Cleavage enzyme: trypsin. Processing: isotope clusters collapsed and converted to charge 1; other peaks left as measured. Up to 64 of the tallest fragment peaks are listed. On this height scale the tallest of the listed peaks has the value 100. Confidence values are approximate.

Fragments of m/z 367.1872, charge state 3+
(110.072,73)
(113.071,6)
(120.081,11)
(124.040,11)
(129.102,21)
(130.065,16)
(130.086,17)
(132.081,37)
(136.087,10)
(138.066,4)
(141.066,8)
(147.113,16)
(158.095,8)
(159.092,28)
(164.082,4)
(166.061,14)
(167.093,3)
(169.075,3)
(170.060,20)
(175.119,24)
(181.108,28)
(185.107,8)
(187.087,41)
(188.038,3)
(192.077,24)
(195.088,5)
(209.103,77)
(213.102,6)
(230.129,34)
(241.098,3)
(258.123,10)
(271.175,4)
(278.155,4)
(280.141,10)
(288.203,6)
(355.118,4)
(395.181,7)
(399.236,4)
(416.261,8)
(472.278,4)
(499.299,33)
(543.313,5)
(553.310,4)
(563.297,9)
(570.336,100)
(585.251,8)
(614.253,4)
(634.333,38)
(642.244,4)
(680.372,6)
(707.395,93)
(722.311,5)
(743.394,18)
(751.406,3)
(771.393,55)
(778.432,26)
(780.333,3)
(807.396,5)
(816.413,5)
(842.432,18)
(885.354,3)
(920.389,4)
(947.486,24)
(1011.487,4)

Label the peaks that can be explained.
175.119,y1
288.203,y2
416.261,y3
563.297,y4
634.333,y5
771.393,y6
842.432,y7
258.123,b2
158.095,y1-NH3
271.175,y2-NH3
399.236,y3-NH3
499.299,y4-CH4SO
570.336,y5-CH4SO
707.395,y6-CH4SO
778.432,y7-CH4SO
1011.487,y8-NH3
230.129,a2
280.141,int AHA
395.181,int WAH
110.072,imm(H)
159.092,imm(W)

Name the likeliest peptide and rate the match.
#1 AWAHAM[Oxidation]QLR (very high)

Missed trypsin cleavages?
The peptide contains none.

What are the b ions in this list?
b2.

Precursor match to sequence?
By calculation the m/z is 367.1870, which means an error of +0.4 ppm.